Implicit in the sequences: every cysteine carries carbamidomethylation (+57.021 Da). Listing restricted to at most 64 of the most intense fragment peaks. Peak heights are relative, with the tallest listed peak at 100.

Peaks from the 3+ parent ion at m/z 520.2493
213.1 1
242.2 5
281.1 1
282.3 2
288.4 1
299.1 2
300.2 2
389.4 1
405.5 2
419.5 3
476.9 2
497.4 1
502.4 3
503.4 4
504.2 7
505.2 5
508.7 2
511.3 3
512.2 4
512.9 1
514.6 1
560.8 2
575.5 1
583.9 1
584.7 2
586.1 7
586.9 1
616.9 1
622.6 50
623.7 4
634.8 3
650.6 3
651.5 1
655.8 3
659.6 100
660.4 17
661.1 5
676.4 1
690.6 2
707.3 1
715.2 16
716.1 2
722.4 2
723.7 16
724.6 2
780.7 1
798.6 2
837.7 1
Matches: {"IQFFADFDGSFHK": "99%"}
Calculated mass: 1557.7252 Da
Precursor mass error: +0.5 ppm
Bond coverage: 3 of 12
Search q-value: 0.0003
Source protein: Glutaredoxin-dependent peroxiredoxin (SELMODRAFT_71806, D8QR01)
Taxon: Selaginella moellendorffii
Precursor neutral mass: 1557.726 Da
Assigned peaks:
213.1 1 ?
242.2 5 b2
281.1 1 ?
282.3 2 ?
288.4 1 ?
299.1 2 ?
300.2 2 ?
389.4 1 ?
405.5 2 ?
419.5 3 y7 2+
476.9 2 ?
497.4 1 ?
502.4 3 ?
503.4 4 ?
504.2 7 ?
505.2 5 ?
508.7 2 ?
511.3 3 ?
512.2 4 ?
512.9 1 ?
514.6 1 ?
560.8 2 ?
575.5 1 ?
583.9 1 ?
584.7 2 ?
586.1 7 ?
586.9 1 ?
616.9 1 ?
622.6 50 ?
623.7 4 ?
634.8 3 ?
650.6 3 ?
651.5 1 ?
655.8 3 ?
659.6 100 y11 2+
660.4 17 ?
661.1 5 ?
676.4 1 ?
690.6 2 ?
707.3 1 ?
715.2 16 y12-NH3 2+
716.1 2 ?
722.4 2 b6
723.7 16 y12 2+
724.6 2 ?
780.7 1 ?
798.6 2 ?
837.7 1 ?

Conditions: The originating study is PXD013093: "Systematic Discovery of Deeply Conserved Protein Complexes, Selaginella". Sample origin: Selaginella moellendorffii. Digested with trypsin. Which instrument? Orbitrap Fusion Lumos. Low-resolution MS/MS; allow 0.5 m/z on fragment masses.